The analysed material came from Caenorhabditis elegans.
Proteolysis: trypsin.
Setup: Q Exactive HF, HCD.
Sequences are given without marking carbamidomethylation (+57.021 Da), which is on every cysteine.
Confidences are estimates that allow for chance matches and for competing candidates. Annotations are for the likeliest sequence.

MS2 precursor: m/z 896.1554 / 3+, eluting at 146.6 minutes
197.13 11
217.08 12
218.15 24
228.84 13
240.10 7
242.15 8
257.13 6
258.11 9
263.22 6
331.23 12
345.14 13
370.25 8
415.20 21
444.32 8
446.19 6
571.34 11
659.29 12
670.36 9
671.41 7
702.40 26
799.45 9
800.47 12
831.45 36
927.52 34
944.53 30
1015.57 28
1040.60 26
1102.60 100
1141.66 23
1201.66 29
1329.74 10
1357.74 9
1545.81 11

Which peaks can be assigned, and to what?
y(2) 218.15
y(3) 331.23
y(4) 444.32
y(6) 702.40
y(7) 831.45
y(8) 944.53
y(9) 1015.57
y(10) 1102.60
y(11) 1201.66
y(12) 1329.74
y(14) 1545.81
b(3) 370.25
b(6) 671.41
b(8) 927.52
b(9) 1040.60
b(10) 1141.66
b(10)++ 571.34
b(12) 1357.74
b(12)-H2O++ 670.36
internal SE 217.08
internal EQ-H2O 240.10
internal IQ 242.15
internal QQ 257.13
internal EQ 258.11
internal SEQ 345.14
internal TSEQ 446.19

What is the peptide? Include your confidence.
  KIQTSLQQLTSEQVSALEEELLAK (99%)

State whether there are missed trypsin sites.
1; cleavage was missed after K1.

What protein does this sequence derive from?
Glycine--tRNA ligase (gars-1, Q10039), residues 524 to 547.

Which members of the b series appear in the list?
b3, b6, b8, b9, b10 and b12.